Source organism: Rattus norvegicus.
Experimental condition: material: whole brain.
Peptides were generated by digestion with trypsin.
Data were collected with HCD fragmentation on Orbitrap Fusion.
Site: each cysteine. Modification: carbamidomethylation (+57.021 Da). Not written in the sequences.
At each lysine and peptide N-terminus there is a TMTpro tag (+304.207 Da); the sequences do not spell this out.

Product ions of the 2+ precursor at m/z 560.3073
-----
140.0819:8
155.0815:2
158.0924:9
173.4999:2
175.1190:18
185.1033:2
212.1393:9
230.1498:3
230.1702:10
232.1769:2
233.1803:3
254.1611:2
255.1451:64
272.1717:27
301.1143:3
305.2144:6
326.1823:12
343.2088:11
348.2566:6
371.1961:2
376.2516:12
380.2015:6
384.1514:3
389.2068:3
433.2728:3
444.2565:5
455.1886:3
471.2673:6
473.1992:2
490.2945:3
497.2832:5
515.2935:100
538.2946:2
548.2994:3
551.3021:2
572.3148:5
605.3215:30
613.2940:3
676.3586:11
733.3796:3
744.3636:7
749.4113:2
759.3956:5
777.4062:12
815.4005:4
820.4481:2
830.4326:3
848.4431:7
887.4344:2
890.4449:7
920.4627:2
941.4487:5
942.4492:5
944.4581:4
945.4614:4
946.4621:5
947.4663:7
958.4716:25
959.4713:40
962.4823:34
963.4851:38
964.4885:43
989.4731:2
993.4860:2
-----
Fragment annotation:
175.1190	y1
272.1717	y2
343.2088	y3
444.2565	y4
515.2935	y5
744.3636	y8
376.2516	b1
433.2728	b2
490.2945	b3
605.3215	b4
676.3586	b5
777.4062	b6
848.4431	b7
158.0924	y1-NH3
254.1611	y2-H2O
255.1451	y2-NH3
326.1823	y3-NH3
497.2832	y5-H2O
613.2940	y6-NH3
759.3956	b6-H2O
830.4326	b7-H2O
348.2566	a1
749.4113	a6
820.4481	a7
551.3021	prec-H2O++
301.1143	GGDA internal
305.2144	whole tag
Match: AGGDATAPR (99%)
PTMs: only the fixed ones
Molecular formula: C40[13C]7H79N13[15N]2O16
Theoretical neutral mass: 1118.6005 Da
Matched intensity: 54%
Bond coverage: 8 of 8
Neutral mass: 1118.600 Da
Order taken from the database: none